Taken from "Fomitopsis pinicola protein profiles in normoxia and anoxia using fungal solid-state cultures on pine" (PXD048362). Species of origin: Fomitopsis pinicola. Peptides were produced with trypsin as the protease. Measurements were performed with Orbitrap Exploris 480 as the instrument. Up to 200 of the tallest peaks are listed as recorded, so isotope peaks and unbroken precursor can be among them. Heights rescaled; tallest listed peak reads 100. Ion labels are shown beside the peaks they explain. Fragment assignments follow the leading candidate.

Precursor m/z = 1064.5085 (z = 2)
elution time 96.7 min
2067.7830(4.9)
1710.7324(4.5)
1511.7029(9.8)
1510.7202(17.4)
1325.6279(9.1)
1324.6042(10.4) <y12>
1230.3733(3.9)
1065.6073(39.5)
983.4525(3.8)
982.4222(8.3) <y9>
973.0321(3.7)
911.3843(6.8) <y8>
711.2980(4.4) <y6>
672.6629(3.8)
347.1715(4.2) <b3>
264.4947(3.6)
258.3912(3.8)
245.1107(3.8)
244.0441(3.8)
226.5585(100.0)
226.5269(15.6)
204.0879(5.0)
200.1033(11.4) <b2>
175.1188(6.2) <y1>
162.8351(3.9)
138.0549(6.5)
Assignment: AQFASIWTQLAAEYGSNDR (confidence 90%)
Error: +0.1 ppm
Share of listed intensity explained: 17%
Backbone bonds with an ion: 7 of 18
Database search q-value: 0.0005
Source protein: cellulase (FOMPIDRAFT_100175, S8EE09)